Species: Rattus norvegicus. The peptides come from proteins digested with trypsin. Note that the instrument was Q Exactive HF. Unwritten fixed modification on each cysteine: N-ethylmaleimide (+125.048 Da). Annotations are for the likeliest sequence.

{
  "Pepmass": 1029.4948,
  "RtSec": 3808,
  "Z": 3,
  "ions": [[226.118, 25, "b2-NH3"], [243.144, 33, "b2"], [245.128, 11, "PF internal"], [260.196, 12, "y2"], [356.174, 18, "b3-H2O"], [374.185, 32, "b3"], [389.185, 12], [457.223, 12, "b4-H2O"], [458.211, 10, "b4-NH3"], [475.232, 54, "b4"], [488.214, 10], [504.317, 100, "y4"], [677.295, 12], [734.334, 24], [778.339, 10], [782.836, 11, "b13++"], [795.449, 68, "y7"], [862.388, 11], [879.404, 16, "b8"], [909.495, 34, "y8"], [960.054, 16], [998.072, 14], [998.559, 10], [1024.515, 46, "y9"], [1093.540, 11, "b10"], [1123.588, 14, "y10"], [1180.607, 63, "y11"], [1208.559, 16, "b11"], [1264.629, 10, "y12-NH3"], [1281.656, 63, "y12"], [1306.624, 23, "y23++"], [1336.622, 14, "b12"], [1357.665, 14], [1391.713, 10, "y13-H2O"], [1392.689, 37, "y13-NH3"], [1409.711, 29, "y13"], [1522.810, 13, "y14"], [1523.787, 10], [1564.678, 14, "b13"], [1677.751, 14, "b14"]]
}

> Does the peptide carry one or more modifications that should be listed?
No, none to report.

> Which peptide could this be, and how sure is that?
NKMTPSGYTLDQCIQTGVDNPGHPFIK (almost certain)

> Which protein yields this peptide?
Creatine kinase S-type, mitochondrial (Ckmt2, P09605), residues 78 to 104 (not unique: other genes encoding it, 1).